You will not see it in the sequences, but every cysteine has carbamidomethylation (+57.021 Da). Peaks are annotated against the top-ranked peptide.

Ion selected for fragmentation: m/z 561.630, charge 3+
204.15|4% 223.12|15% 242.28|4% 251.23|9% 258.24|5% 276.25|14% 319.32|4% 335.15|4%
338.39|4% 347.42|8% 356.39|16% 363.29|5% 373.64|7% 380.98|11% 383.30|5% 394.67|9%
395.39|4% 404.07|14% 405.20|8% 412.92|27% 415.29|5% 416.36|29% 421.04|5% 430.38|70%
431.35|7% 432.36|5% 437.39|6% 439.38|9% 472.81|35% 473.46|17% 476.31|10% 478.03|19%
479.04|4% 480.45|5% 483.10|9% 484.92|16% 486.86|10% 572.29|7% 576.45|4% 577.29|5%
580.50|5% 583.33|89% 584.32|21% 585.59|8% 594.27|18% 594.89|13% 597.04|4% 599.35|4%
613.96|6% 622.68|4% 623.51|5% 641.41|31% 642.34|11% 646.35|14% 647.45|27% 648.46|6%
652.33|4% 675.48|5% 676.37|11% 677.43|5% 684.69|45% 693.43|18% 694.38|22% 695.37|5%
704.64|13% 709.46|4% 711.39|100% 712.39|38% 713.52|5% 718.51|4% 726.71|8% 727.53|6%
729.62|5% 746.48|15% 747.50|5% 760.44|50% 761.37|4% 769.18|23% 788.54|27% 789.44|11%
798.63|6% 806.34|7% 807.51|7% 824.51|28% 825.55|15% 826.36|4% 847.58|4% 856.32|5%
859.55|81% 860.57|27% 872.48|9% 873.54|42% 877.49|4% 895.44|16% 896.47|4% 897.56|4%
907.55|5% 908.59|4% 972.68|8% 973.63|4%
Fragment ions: 276.25 y2 +EK, 583.33 y5 +SGY, 711.39 y6 +Q, 356.39 y6^2, 824.51 y7 +L, 412.92 y7^2, 895.44 y8 +A, 641.41 b5, 788.54 b6 +F, 859.55 b7 +A, 430.38 b7^2, 972.68 b8 +L, 486.86 b8^2, 594.27 b10^2 +QS, 704.64 b12^2 +GY, 769.18 b13^2 +E, 258.24 y2-18, 694.38 y6-17, 478.03 b8-18^2, 585.59 b10-18^2, 242.28 a2, 439.38 y3 or y8-18^2, 584.32 y5 M+1, 642.34 b5 M+1, 712.39 y6 M+1, 789.44 b6 M+1, 825.55 y7 M+1, 860.57 b7 M+1, 896.47 y8 M+1, 973.63 b8 M+1
Putative IDs: {"IREEIFALQSGYEK": "high"}
PTMs: none; Theoretical neutral mass: 1681.8675 Da; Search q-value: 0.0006; Measured neutral mass: 1681.868 Da; Order not fixed by the main ion series: I1-I5, G11-Y12

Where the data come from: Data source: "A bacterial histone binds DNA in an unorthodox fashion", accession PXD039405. Experimental condition: organism: Bdellovibrio bacteriovorus; material: cells; extract: sucrose gradient top fraction (soluble cytosolic proteins); method: LTQ Orbitrap Velos, CID, 120 min stepped gradient. The proteins underwent trypsin digestion. The method of fragmentation was CID. Fragment masses are of low resolution, good to about 0.5 m/z.